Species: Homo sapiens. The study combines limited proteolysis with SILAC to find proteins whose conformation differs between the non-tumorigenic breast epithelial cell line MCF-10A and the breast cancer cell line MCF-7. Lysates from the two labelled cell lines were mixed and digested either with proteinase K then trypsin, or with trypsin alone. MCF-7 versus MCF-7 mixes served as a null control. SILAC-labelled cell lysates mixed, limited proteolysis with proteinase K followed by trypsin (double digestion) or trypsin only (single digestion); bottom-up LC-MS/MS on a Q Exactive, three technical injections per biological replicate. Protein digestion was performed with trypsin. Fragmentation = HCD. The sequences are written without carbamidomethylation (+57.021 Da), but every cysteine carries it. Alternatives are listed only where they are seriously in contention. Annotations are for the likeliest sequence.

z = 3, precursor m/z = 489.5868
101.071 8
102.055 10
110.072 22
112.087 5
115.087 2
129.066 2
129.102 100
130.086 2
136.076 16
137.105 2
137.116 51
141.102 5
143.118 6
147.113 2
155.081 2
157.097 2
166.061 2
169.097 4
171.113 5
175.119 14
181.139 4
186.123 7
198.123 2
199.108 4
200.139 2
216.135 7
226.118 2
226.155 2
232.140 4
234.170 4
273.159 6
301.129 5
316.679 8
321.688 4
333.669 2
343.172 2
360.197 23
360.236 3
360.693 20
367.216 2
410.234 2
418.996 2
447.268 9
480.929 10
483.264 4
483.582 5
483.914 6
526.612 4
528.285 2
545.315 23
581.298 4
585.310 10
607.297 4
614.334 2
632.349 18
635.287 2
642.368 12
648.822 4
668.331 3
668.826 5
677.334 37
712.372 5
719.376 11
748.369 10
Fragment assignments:
m/z 175.119: y1 +R
m/z 232.140: y2 +G
m/z 360.197: y3 +Q
m/z 545.315: y5 +GK
m/z 273.159: y5 2+
m/z 632.349: y6 +S
m/z 316.679: y6 2+
m/z 719.376: y7 +S
m/z 648.822: y13 2+
m/z 677.334: y14 2+ +G
m/z 171.113: b2 +LG
m/z 528.285: b6
m/z 585.310: b7 +G
m/z 748.369: b8 +Y
m/z 343.172: y3-NH3
m/z 614.334: y6-H2O
m/z 668.331: y14-H2O 2+
m/z 668.826: y14-NH3 2+
m/z 143.118: a2
m/z 200.139: a3
m/z 483.582: parent-H2O 3+
m/z 483.914: parent-NH3 3+
m/z 101.071: Imm-Q
m/z 112.087: Imm-R-NH3
m/z 136.076: Imm-Y
Match: LGGRSGGYSSGKQGR
Conf.: high
Could also be: none in contention
Elemental formula: C59H99N23O21
Calculated mass: 1465.7386 Da
Error: -0.0 ppm
Bonds covered: 10 of 14
Precursor neutral mass: 1465.739 Da